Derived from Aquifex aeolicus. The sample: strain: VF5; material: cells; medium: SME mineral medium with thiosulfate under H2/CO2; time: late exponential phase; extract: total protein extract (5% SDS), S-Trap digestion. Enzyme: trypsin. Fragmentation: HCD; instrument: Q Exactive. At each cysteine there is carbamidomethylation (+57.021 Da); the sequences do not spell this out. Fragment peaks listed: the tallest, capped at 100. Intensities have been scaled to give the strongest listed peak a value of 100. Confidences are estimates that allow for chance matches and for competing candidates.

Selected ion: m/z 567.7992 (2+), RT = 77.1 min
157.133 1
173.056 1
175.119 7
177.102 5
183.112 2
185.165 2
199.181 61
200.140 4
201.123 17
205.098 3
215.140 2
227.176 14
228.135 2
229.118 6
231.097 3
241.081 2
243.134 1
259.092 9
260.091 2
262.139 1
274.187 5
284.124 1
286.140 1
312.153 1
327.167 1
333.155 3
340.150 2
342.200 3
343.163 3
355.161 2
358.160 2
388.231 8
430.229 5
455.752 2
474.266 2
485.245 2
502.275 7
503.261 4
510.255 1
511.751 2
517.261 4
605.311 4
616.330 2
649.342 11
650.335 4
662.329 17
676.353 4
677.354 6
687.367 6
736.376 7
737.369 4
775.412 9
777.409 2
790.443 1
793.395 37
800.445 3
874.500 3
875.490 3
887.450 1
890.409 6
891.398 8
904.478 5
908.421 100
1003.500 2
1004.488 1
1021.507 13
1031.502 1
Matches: {"LLN[Deamidated]GSFNNVR": "very high"}
Chemical formula: C49H79N15O16 | Precursor error: +0.8 ppm | Cleavages seen: 9 of 9 | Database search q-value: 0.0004 | Protein match: Flagellin (flaA, O67803) | Protein's organism: Aquifex aeolicus | Measured neutral mass: 1133.584 Da | Residues whose order the peaks leave open: none
Fragment matches:
175.119 → y1
274.187 → y2
388.231 → y3
502.275 → y4
649.342 → y5
736.376 → y6
793.395 → y7
908.421 → y8
1021.507 → y9
227.176 → b2
342.200 → b3
485.245 → y4-NH3
890.409 → y8-H2O
891.398 → y8-NH3
1003.500 → y9-H2O
1004.488 → y9-NH3
199.181 → a2
173.056 → int(N[Deamidated]G)
201.123 → int(LN[Deamidated]-CO)
229.118 → int(LN[Deamidated])
286.140 → int(LN[Deamidated]G)